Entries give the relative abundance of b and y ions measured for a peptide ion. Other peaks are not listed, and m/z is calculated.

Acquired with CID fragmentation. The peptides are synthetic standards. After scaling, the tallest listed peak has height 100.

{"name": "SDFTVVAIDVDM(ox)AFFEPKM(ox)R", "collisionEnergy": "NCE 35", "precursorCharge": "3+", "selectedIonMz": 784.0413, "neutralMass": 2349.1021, "mass": [225.628,274.155,322.154,338.676,350.135,412.210,450.249,451.182,485.744,521.263,547.302,550.251,594.781,649.319,652.294,676.345,701.828,720.356,759.342,815.884,823.413,833.440,851.402,900.937,948.467,950.471,970.482,1041.519,1047.536,1162.563,1309.598,1380.635,1402.649,1527.704,1674.772], "int": [1,1,1,1,1,1,1,3,1,1,1,7,1,7,5,2,4,7,30,39,1,6,47,100,1,20,1,1,2,1,1,1,1,1,1], "ann": ["y3++","y4++","y2","y5++","b3","y6++","y3","b4","y7++","y8++","y4","b5","y9++","b6","y10++","y5","y11++","b7","y12++","y13++","y6","b8","y14++","y15++","b9","y16++","y7","y8","b10","b11","b12","b13","y11","b14","b15"]}

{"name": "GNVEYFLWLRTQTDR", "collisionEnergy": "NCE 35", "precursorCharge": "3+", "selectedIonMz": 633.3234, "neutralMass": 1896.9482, "mass": [172.072,196.100,260.130,271.140,290.146,388.704,391.194,400.183,445.246,519.252,538.286,563.246,594.828,620.300,639.835,668.362,690.359,710.314,749.894,754.388,776.401,814.415,823.398,862.426,863.949,889.485,920.971,1009.478,1075.564,1122.562,1278.663,1379.711], "int": [1,1,1,6,1,11,2,4,7,2,23,4,14,6,1,21,2,2,46,2,1,100,4,1,43,1,1,1,1,2,1,1], "ann": ["b2","y3++","y4++","b3","y2","y6++","y3","b4","y7++","y4","y8++","b5","y9++","y5","b10++","y10++","b11++","b6","y11++","b12++","y6","y12++","b7","b14++","y13++","y7","y14++","b8","y8","b9","b10","b11"]}

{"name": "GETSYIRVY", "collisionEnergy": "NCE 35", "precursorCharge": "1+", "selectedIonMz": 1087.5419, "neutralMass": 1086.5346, "mass": [375.151,437.251,538.214,550.335,651.298,713.398,800.430,807.400,901.478,906.468,1030.520], "int": [1,3,3,2,3,4,6,64,100,22,1], "ann": ["b4","y3","b5","y4","b6","y5","y6","b7","y7","b8","y8"]}